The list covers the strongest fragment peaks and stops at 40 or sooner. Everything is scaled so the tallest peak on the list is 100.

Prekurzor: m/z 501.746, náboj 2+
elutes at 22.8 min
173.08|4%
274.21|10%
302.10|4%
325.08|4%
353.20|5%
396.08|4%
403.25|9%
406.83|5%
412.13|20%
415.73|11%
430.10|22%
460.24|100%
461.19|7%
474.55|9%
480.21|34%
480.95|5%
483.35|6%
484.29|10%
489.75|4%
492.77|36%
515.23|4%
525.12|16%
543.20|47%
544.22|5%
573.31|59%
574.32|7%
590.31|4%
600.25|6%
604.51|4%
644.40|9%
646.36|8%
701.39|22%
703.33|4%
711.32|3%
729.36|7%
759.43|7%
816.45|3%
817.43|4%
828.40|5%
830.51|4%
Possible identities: {"GDEGAIGEVR": "99%"}
Modifications: none | Theoretical neutral mass: 1001.4778 Da | Bond coverage: 8 of 9 | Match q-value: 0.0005 | Observed mass: 1001.477 Da
Interpreted peaks: b2 (173.08), y2 (274.21), b3 (302.10), y3 (403.25), b5-H2O (412.13), y8++ (415.73), b5 (430.10), y4 (460.24), y4 M+1 (461.19), prec-H2O++ (492.77), a6 (515.23), b6-H2O (525.12), b6 (543.20), b6 M+1 (544.22), y5 (573.31), y5 M+1 (574.32), b7 (600.25), y6 (644.40), y7 (701.39), b8-H2O (711.32), b8 (729.36), b9 (828.40), y8 (830.51)

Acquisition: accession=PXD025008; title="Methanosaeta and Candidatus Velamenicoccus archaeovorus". Conditions of this sample: run type: fraction series; organism: Methanosaeta and Candidatus Velamenicoccus archaeovorus (enrichment culture); material: cells; medium: methanogenic medium with limonene as carbon source; fraction: gel slice 02. The enzyme used for digestion was trypsin. Fragment spectra were generated by CID and measured on LTQ Orbitrap Velos. Fragment m/z values are accurate only to about 0.5.